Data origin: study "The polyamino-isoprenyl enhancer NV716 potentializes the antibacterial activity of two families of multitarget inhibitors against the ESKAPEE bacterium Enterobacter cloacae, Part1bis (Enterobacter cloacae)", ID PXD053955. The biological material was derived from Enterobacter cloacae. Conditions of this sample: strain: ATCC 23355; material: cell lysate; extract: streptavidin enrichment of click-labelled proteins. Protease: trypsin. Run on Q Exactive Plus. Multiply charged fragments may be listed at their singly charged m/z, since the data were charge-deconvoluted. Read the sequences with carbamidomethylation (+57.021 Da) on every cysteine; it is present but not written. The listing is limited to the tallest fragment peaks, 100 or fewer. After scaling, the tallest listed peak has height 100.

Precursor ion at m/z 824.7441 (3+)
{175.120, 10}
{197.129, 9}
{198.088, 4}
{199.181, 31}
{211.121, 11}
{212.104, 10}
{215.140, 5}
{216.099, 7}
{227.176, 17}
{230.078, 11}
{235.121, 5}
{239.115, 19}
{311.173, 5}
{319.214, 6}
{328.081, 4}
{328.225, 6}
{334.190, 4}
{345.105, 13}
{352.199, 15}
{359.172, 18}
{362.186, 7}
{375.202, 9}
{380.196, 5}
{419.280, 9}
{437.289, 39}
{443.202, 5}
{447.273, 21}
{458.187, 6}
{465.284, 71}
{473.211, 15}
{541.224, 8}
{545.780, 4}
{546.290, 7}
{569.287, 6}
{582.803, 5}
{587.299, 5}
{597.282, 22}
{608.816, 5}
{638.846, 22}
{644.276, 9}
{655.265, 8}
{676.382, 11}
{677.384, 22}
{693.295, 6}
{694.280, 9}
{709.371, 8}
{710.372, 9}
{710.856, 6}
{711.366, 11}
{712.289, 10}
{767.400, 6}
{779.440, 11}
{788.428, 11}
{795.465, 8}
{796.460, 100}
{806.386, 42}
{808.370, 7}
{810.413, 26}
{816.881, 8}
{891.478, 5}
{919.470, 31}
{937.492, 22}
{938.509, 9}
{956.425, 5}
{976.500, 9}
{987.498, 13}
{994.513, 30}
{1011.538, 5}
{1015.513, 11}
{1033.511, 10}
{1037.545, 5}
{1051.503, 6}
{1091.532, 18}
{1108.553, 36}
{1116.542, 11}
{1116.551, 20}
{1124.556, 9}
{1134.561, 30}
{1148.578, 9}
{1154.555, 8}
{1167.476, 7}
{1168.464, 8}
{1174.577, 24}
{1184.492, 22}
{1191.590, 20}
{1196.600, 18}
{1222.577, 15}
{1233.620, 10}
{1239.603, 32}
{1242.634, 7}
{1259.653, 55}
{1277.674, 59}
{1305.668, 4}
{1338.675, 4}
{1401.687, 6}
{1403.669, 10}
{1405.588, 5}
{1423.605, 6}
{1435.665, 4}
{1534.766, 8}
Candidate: RGNDYSLLNTVSDNLTYK[+43.0058]AER (0.75); alternatively something unlisted (0.25)
Precursor neutral mass: 2471.210 Da
Peak identities:
ion	m/z
y1	175.120
y3	375.202
b4	443.202
b6	693.295
y5	709.371
y12-H2O++	711.366
b7	806.386
y6	810.413
a8	891.478
b8	919.470
y17++	1015.513
b9	1033.511
y8	1037.545
b10-H2O	1116.542
b10	1134.561
y10-NH3	1222.577
b11	1233.620
y10	1239.603
y11	1338.675